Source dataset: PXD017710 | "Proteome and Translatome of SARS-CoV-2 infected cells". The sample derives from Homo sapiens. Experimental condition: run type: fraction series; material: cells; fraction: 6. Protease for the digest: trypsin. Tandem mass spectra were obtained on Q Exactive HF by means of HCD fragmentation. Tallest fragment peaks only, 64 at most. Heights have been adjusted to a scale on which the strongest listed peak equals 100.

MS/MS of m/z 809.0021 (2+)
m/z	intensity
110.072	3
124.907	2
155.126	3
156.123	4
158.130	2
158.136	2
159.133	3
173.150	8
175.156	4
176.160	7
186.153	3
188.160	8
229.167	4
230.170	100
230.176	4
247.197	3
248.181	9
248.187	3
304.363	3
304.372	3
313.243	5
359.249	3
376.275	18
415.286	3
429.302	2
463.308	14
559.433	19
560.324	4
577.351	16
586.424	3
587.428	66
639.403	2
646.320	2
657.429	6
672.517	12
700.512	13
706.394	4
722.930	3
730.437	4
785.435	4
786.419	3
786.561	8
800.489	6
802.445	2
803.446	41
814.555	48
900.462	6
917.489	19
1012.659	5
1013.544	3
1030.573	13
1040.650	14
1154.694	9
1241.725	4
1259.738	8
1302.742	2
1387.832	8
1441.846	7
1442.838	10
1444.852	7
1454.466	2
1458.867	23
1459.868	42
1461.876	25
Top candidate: (tmt)-K(tmt)INPENSK(tmt)
Confidence in the match: firm, 99%
Modifications: a TMT 6/10/11-plex tag on the N-terminus, a TMT 6/10/11-plex tag on K1 and a TMT 6/10/11-plex tag on K8
Formula: C63[13C]12H128N15[15N]3O20
Calculated monoisotopic mass: 1615.9866 Da
Explained intensity: 65%
Bonds covered: 7 of 7
Protein's organism: Homo sapiens
Neutral mass: 1615.990 Da
Residues whose order the peaks leave open: none
Assigned peaks: [(230.170, "cleaved tag"), (587.428, "b1"), (814.555, "b3"), (803.446, "y5"), (559.433, "a1"), (917.489, "y6"), (376.275, "y1"), (577.351, "y3"), (1040.650, "b5"), (463.308, "y2"), (1030.573, "y7"), (700.512, "b2"), (672.517, "a2"), (1154.694, "b6"), (786.561, "a3"), (800.489, "precursor-NH3 2+"), (900.462, "y6-NH3"), (1012.659, "a5"), (560.324, "y3-NH3"), (1241.725, "b7"), (706.394, "y4"), (785.435, "y5-H2O"), (359.249, "y1-NH3"), (1013.544, "y7-NH3"), (786.419, "y5-NH3")]